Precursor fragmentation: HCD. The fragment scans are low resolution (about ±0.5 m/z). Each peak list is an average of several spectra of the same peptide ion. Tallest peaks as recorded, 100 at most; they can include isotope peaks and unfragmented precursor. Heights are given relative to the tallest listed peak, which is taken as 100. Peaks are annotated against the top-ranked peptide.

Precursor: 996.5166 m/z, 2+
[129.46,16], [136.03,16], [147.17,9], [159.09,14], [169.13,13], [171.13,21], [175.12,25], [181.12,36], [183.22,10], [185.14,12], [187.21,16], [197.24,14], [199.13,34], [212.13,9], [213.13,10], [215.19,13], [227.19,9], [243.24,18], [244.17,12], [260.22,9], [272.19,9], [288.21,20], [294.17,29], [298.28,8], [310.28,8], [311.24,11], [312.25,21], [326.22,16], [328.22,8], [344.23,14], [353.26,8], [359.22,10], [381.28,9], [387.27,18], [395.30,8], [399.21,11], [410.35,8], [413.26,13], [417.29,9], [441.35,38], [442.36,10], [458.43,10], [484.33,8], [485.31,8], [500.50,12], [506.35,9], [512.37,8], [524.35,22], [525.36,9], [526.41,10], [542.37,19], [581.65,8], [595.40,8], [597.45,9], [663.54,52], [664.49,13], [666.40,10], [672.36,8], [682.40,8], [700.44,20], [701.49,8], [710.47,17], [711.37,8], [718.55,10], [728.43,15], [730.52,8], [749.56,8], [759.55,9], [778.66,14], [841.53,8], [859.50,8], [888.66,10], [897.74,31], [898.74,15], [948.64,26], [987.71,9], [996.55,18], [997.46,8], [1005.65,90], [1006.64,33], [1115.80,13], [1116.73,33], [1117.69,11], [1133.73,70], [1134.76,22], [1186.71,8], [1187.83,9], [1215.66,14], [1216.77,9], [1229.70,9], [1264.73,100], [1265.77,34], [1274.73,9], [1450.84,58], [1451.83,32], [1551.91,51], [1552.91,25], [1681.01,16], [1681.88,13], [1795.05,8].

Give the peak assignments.
mz,ion
175.12,y1+ +R
288.21,y2+ +L
387.27,y3+ +V
500.50,y4+ +I
663.54,y5+ +Y
778.66,y6+ +D
948.64,y8+ +GL
1005.65,y9+ +G
1133.73,y10+ +Q
1264.73,y11+ +M
1450.84,y12+ +W
1551.91,y13+ +T
1681.01,y14+ +E
897.74,y15++ +L
199.13,b2+ +PT
312.25,b3+ +L
441.35,b4+ +E
542.37,b5+ +T
728.43,b6+ +W
859.50,b7+ +M
1116.73,y10-NH3+
181.12,b2-H2O+
294.17,b3-H2O+
524.35,b5-H2O+
710.47,b6-H2O+
171.13,a2+
413.26,a4+
700.44,a6+
1186.71,a11+
987.71,parent-H2O++
136.03,imm. Y
159.09,imm. W
442.36,b4+ isotope
525.36,b5-H2O+ isotope
664.49,y5+ isotope
1006.64,y9+ isotope
1117.69,y10-NH3+ isotope
1134.76,y10+ isotope
1265.77,y11+ isotope
1451.83,y12+ isotope
1552.91,y13+ isotope
1681.88,y14+ isotope

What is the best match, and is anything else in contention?
PTLETWMQGGLDYIVLR, 0.99